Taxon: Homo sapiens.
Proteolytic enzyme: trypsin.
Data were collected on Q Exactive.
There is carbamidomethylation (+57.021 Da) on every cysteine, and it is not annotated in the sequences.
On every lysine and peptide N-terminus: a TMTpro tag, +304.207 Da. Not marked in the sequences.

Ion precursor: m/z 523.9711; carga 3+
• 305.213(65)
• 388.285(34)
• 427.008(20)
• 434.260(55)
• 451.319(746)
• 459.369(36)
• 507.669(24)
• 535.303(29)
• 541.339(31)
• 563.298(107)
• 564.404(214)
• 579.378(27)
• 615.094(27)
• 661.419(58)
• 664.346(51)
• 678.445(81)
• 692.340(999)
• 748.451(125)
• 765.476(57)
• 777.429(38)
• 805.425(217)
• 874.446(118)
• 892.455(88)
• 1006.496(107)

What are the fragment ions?
305.213 (cleaved tag); 434.260 (b1); 451.319 (y1); 535.303 (a2); 563.298 (b2); 564.404 (y2); 661.419 (y3-NH3); 664.346 (a3); 678.445 (y3); 692.340 (b3); 748.451 (y4-NH3); 765.476 (y4); 777.429 (a4); 805.425 (b4); 874.446 (b5-H2O); 892.455 (b5); 1006.496 (b6)

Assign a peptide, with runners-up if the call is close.
EEEISNLK (0.99)

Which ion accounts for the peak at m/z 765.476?
The ion at m/z 765.476 is y4, corresponding to the last 4 residues (SNLK), charge 1+.

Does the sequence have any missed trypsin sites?
Count: 0.

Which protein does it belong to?
Rho-associated protein kinase 1 (ROCK1, Q13464), residues 978 to 985.